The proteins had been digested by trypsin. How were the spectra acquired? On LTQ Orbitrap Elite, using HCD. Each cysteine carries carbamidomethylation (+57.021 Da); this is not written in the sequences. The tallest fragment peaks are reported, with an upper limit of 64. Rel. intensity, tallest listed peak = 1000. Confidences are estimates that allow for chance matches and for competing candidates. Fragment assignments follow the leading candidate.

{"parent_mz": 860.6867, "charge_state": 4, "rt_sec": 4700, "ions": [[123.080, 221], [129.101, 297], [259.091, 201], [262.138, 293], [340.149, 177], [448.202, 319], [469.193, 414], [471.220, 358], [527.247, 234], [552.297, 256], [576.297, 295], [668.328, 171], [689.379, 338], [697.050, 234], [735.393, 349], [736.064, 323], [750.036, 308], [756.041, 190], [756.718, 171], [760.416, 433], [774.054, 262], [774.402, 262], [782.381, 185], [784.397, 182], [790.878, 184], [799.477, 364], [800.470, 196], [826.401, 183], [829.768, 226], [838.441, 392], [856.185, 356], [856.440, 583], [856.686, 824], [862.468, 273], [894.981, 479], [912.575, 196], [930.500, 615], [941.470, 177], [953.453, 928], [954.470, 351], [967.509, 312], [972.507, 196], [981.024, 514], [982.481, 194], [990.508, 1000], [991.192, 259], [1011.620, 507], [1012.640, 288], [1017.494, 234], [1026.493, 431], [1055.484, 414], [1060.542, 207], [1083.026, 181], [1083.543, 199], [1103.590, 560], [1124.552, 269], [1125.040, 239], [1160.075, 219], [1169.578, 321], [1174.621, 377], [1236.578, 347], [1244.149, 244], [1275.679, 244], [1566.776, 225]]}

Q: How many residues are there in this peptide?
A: It has 33 residues.

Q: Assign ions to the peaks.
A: 990.508 [y9], 953.453 [b9], 856.686 [p-NH3++++ 13C], 930.500 [y18++], 856.440 [p-NH3++++], 1103.590 [y10], 981.024 [y19++], 894.981 [y17++], 760.416 [y7], 1026.493 [b20++], 469.193 [b4], 838.441 [y16++], 1174.621 [y11], 856.185 [p-H2O++++], 735.393 [y21+++], 1236.578 [b12], 689.379 [y6], 448.202 [y4], 967.509 [y28+++], 129.101 [y1-H2O], 576.297 [y5], 262.138 [y2], 1124.552 [b22-H2O++], 991.192 [y29+++], 552.297 [y10++], 1244.149 [y24++], 1275.679 [y12], 1125.040 [b22-NH3++], 527.247 [internal PADDK], 697.050 [y20+++], 1017.494 [b20-H2O++], 829.768 [y24+++], 1160.075 [b23-H2O++], 259.091 [internal EE], 972.507 [y9-H2O], 756.041 [b22+++], 790.878 [b15++], 826.401 [b16++], 1083.026 [b21++], 340.149 [b3]

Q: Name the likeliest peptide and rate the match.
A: (pyro)-QVEEAGDKLPADDKTAIESALTALETALKGEDK
Probability correct: 99%

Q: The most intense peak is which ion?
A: Assignment for m/z 990.508: y9, i.e. the last 9 residues (ETALKGEDK), charge 1+.

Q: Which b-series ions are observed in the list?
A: b3, b4, b9, b12, b15, b16, b20, b21 and b22.

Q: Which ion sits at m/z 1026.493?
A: The signal at m/z 1026.493 corresponds to b20++, namely the first 20 residues (QVEEAGDKLPADDKTAIESA), charge 2+.

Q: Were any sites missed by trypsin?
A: 3; cleavage was missed after K8, K14 and K29.